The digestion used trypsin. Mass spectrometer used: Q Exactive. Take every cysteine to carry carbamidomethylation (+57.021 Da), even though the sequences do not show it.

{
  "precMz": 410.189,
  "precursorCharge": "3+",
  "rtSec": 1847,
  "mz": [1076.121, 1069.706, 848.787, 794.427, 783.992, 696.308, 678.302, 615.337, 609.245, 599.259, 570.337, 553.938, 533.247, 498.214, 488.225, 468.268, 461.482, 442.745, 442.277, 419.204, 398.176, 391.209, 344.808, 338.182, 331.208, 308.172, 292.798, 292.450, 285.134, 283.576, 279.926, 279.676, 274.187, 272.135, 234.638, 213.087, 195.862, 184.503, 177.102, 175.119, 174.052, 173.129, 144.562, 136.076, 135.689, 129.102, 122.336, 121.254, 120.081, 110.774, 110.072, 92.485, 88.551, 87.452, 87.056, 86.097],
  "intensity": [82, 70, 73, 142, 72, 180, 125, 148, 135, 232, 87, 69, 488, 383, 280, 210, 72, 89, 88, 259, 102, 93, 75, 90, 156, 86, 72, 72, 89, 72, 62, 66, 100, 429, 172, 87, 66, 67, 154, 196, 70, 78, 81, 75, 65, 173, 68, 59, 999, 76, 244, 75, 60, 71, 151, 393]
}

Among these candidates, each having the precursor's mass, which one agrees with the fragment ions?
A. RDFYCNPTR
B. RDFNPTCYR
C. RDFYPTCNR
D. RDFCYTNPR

B, peptide RDFNPTCYR. Totals of matched b and y ions: 3 for A, 8 for B, 3 for C and 3 for D.

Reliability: secure, 99%
Interpreted peaks:
N immonium	87.056
F immonium	120.081
Y immonium	136.076
y1	175.119
b2	272.135
y2	338.182
a3	391.209
b3	419.204
y3	498.214
b4	533.247
y4	599.259
y5-H2O	678.302
y5	696.308